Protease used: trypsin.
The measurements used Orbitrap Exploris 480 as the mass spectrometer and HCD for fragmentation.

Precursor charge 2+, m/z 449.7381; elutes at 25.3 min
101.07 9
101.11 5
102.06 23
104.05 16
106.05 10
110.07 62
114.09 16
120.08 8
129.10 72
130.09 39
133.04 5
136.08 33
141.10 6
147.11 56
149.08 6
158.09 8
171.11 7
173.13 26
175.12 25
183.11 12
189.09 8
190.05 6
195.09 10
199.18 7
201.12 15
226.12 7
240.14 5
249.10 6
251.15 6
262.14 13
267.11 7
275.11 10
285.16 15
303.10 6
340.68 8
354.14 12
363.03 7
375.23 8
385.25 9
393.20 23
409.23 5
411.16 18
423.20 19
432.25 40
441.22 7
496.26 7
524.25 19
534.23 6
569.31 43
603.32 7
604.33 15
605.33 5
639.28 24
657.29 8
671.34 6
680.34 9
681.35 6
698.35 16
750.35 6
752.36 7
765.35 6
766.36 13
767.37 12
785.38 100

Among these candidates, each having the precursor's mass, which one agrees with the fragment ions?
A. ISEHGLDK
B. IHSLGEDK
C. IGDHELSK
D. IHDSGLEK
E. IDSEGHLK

A (ISEHGLDK). Matched b and y ions: 11 for A, 6 for B, 6 for C, 5 for D and 5 for E.

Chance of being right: 99%
Peaks accounted for:
immonium K 101.11
immonium E 102.06
immonium H 110.07
y1-H2O 129.10
y1-NH3 130.09
y1 147.11
int. GL 171.11
a2 173.13
b2-H2O 183.11
int. HG 195.09
b2 201.12
int. EH-H2O 249.10
y2 262.14
int. EH 267.11
y5++ 285.16
y6-H2O++ 340.68
y7++ 393.20
int. SEHG 411.16
int. HGLD 423.20
y4 432.25
a5 496.26
b5 524.25
y5 569.31
y6-H2O 680.34
y6 698.35
b7 752.36
y7-H2O 767.37
y7 785.38